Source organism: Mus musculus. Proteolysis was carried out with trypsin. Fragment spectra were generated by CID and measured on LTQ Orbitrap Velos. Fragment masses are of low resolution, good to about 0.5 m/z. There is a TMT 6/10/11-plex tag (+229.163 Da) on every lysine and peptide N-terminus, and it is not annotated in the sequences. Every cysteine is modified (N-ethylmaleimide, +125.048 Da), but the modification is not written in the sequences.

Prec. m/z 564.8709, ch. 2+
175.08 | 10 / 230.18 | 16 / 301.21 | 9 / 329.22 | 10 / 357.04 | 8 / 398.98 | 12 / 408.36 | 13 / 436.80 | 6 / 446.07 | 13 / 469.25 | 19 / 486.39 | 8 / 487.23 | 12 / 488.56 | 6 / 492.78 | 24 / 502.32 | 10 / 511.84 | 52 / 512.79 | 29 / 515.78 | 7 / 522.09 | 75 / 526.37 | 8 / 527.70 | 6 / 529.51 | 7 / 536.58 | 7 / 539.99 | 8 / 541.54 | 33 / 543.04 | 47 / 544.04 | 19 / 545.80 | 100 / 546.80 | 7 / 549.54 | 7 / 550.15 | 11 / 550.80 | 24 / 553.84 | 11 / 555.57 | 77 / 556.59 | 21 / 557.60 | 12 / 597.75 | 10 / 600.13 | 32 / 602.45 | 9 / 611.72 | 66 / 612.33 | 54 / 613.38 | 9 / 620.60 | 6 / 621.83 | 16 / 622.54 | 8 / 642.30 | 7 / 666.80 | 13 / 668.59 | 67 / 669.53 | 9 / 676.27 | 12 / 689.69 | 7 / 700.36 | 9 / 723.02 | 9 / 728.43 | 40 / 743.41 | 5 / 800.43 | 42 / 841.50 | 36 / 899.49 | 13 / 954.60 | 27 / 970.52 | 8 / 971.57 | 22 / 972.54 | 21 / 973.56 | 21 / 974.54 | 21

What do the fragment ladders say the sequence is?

The uncharged mass of the precursor at m/z 564.8709 (2+) is 1127.727 Da.

We read the y series from the C-terminus, starting from water plus a proton (19.018):
y1 175.08: +156.06 = R
y(n) 642.30: +467.22 = an unresolved gap
y(n) 743.41: +101.11 = T
y(n) 800.43: +57.02 = G
From the final y ion to the full peptide (MH+): 328.30 = V with the terminal +229.16

b-ion ladder, read starting at the N-terminus, from a single proton (1.007):
b1 329.22: +328.21 = V with the terminal +229.16
b3 487.23: +158.01 = possibly A + S, or G + T (order not shown)
b5 728.43: +241.20 = possibly L/I + Q (order not shown)
b6 841.50: +113.07 = L/I
b7 954.60: +113.10 = L/I
Step from the final b ion to the whole peptide (MH+ - H2O): 156.12 = R

So far the sequence reads VGT[241.20 Da]LLR, with masses in place of the unread parts. Each L may be isoleucine.

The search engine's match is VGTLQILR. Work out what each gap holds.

- LQ: calculated 241.143, observed 241.20
Its calculated mass is 1127.723 Da, and the precursor gives 1127.727.

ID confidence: very strong, 99%
Labelled peaks: prec-18^2 = 555.57; y7 = 800.43; b5 = 728.43; b6 = 841.50; b7 = 954.60; b3-18 = 469.25; b3 = 487.23; b1 = 329.22; y1 = 175.08; a1 = 301.21; y5 = 642.30; y6 = 743.41